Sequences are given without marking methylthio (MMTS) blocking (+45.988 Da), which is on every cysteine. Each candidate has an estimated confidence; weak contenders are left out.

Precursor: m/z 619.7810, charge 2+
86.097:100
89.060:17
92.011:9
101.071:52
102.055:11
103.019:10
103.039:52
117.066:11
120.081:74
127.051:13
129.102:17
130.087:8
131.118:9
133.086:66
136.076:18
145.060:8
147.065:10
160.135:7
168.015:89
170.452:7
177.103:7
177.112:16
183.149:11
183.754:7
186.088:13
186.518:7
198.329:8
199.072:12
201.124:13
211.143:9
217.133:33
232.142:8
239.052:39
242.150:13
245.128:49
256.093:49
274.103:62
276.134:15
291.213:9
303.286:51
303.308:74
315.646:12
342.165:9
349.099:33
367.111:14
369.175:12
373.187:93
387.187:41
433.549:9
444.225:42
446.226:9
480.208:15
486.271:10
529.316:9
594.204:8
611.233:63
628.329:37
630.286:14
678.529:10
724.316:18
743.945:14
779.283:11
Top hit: GSELQLPFQAC
ID confidence: near certain
Modified residues: only the fixed ones | Share of listed intensity explained: 64% | Bond coverage: 8 of 10 | Protein match: Pre-mRNA-processing-splicing factor 8 (Prpf8, Q99PV0) | Location: 1886-1896 | Observed mass: 1237.547 Da | Peptide ends: one end was not made by the enzyme
Interpreted peaks: 86.10 -> imm(L/I), 101.07 -> imm(Q), 102.06 -> imm(E), 117.07 -> a2, 120.08 -> imm(F), 127.05 -> b2-H2O, 145.06 -> b2, 168.02 -> y1, 183.15 -> internal LP-CO, 211.14 -> internal LP, 217.13 -> internal PF-CO, 239.05 -> y2, 242.15 -> internal LQ, 245.13 -> internal PF, 256.09 -> b3-H2O, 274.10 -> b3, 276.13 -> internal FQ, 349.10 -> y3-H2O, 367.11 -> y3, 369.18 -> b4-H2O, 373.19 -> internal PFQ, 387.19 -> b4, 444.23 -> internal PFQA, 486.27 -> internal QLPF, 594.20 -> y5-NH3, 611.23 -> y5, 628.33 -> b6, 724.32 -> y6

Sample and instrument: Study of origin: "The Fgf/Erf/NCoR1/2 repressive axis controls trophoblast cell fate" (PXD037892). The analysed material came from Mus musculus. The sample: strain: TSGFP trophoblast stem cell line; material: trophoblast stem cells; genotype: Tbl1x-3xFlag overexpression; treatment: PD0325901; dose: 3 µM; extract: anti-FLAG co-immunoprecipitation of nuclear extract, on-bead digest; method: Q Exactive HF. The peptides result from digestion with trypsin. Frag. method: HCD.